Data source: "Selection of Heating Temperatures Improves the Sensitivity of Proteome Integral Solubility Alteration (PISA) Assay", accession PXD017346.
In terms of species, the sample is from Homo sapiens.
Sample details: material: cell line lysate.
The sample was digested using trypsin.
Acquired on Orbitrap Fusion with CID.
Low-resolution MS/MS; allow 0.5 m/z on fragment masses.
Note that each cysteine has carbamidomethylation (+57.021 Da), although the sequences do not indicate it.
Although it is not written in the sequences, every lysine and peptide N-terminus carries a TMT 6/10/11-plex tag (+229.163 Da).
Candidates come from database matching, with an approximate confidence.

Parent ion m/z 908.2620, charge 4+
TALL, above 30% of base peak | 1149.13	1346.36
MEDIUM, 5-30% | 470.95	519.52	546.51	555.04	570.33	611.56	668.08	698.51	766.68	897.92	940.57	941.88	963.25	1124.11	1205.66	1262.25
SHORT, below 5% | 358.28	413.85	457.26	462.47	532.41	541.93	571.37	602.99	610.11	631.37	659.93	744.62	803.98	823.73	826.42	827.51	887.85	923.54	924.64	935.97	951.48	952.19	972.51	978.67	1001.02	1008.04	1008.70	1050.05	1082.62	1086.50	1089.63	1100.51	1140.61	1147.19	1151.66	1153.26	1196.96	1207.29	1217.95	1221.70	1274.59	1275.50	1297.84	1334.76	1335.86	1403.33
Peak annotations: 541.93 [y9++]; 766.68 [y13++]; 1205.66 [y21++]; 457.26 [b2]; 570.33 [b3]; 698.51 [b4]; 826.42 [b5]; 940.57 [b6]; 470.95 [b6++]; 519.52 [b7++]; 555.04 [b8++]; 611.56 [b9++]; 1334.76 [b10]; 1050.05 [b17++]; 571.37 [b3 isotope]; 827.51 [b5 isotope]; 1335.86 [b10 isotope]
Peptide matches:
- QVIQQNPALLPALLQQLGQENPQLLQQISR plus a sodium ion in place of a proton (+21.982 Da), site not determined, high, 90%
Neutral mass: 3629.019 Da